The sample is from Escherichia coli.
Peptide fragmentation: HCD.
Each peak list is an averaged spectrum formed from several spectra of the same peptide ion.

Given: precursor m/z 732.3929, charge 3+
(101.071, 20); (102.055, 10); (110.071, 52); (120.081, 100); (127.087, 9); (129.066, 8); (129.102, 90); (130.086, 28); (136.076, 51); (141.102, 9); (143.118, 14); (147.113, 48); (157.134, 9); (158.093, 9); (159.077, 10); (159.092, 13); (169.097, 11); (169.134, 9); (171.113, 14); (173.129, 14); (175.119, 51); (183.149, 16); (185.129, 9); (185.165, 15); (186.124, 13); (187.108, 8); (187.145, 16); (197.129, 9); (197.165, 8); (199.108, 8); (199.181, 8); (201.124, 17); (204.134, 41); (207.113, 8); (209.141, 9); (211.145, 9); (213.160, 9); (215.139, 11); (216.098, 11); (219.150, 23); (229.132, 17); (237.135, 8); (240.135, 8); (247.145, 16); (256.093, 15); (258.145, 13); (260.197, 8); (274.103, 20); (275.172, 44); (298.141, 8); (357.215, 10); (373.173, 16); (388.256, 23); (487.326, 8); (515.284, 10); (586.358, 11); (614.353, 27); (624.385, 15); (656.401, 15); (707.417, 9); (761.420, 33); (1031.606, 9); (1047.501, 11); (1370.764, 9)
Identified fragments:
y1 +K 147.113
y2 +G 204.134
y3 +A 275.172
y4 +I 388.256
y5 +V 487.326
y6 +H 624.385
b3 +KLN(deam) 357.215
b5 +SA 515.284
b5(2+) 258.145
b6 +V 614.353
b7 +F 761.420
y1-H2O 129.102
y1-NH3 130.086
y2-H2O 186.124
y2-NH3 187.108
y7-CH4SO 707.417
y11-CH4SO 1031.606
y15-CH4SO 1370.764
a6 586.358
N(deam)SA-H2O internal 256.093
N(deam)SA internal 274.103
N(deam)SAV internal 373.173
imm. Q 101.071
imm. H 110.071
imm. F 120.081
Potential peptides:
  KLN(deam)SAVFPGGQGGPLM(ox)HVIAGK	90%
Formula: C98H159N27O28S; Monoisotopic mass: 2194.1569 Da; From protein: Serine hydroxymethyltransferase (glyA, P0A825); Organism: Escherichia coli